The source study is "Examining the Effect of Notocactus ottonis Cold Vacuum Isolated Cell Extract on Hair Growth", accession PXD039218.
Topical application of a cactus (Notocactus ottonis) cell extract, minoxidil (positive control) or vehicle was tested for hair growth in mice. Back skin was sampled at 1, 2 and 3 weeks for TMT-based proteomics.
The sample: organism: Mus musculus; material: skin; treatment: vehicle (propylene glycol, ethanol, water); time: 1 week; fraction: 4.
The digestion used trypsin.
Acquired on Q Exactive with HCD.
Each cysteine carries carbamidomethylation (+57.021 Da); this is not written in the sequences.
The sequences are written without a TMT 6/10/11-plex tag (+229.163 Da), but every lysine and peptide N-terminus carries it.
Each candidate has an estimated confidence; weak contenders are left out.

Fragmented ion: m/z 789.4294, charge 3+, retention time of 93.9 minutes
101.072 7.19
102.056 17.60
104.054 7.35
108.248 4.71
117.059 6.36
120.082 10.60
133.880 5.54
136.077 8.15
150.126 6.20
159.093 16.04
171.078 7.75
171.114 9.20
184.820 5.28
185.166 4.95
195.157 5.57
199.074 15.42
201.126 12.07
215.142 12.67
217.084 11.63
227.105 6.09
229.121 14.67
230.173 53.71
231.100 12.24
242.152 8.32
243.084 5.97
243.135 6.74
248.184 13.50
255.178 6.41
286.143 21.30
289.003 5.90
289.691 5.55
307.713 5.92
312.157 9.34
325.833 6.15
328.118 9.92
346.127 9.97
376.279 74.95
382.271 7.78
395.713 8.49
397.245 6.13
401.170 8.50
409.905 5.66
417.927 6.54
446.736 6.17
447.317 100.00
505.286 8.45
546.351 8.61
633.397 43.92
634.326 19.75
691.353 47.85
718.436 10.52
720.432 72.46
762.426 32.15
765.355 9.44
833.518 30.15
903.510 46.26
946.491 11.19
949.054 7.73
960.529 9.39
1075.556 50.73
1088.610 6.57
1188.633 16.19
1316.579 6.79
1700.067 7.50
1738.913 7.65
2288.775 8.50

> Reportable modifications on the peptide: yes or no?
No, nothing to report.

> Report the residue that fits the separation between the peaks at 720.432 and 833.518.
Peak-to-peak difference 113.086; matches leucine or isoleucine (L/I), residue mass 113.084.

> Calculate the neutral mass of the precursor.
Computed: 2365.266 Da. Method: (m/z − 1.00728) × 3.

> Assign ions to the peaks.
376.279 [y1]; 447.317 [y2]; 633.397 [y3]; 720.432 [y4]; 833.518 [y5]; 505.286 [b3]; 634.326 [b4]; 691.353 [b5]; 903.510 [b7]; 960.529 [b8]; 1075.556 [b9]; 1188.633 [b10]; 171.114 [IG internal]; 199.074 [SE-H2O internal]; 201.126 [IS internal]; 215.142 [EI-CO internal]; 217.084 [SE internal]; 229.121 [DL internal]; 231.100 [TE internal]; 243.135 [EI internal]; 286.143 [EGV internal]; 328.118 [DTE-H2O internal]; 346.127 [DTE internal]; 401.170 [GDLD internal]; 102.056 [E immonium]; 159.093 [W immonium]; 230.173 [whole tag]

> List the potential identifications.
STSEGVIGDLDTEISWAK
Est. probability: 0.99